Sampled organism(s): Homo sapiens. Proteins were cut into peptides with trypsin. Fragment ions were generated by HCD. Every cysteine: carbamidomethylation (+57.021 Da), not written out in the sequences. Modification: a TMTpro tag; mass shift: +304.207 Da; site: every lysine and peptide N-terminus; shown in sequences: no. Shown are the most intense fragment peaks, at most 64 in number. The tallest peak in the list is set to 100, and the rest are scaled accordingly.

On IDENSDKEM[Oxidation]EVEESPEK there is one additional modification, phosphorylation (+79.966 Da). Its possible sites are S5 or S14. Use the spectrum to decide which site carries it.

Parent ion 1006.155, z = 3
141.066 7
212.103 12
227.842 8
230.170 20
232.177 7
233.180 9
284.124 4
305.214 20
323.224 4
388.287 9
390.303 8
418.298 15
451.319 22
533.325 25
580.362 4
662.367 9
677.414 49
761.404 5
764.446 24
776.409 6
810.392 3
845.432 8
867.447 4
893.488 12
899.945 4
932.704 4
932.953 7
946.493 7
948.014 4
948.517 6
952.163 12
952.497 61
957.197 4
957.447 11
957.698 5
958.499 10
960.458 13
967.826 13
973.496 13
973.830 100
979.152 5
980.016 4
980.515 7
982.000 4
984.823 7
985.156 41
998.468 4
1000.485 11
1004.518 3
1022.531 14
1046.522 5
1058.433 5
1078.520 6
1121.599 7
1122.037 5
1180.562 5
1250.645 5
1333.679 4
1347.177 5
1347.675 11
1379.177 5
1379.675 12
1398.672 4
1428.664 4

Take y4 at 764.446, y5 at 893.488 and y6 at 1022.531: this evidence fits S5 and not S14. site: S5 | peptide: IDENS[Phospho]DKEM[Oxidation]EVEESPEK.

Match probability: 0.99
Interpreted peaks: 305.214 is whole tag; 390.303 is a1; 418.298 is b1; 451.319 is y1; 533.325 is b2; 580.362 is y2; 662.367 is b3; 677.414 is y3; 761.404 is b8-H3PO4^2; 764.446 is y4; 776.409 is b4; 810.392 is b8^2; 845.432 is b5-H3PO4; 893.488 is y5; 948.014 is y11-CH4SO^2; 948.517 is y11-CH4SO^2 iso1; 960.458 is b6-H3PO4; 973.496 is precursor-H3PO4^3; 980.016 is y11^2; 980.515 is y11^2 iso1; 984.823 is precursor-CH4SO^3; 1000.485 is precursor-NH3^3; 1004.518 is y6-H2O; 1022.531 is y6; 1058.433 is b6; 1121.599 is y7; 1250.645 is y8; 1333.679 is y9-CH4SO; 1379.675 is y9-H2O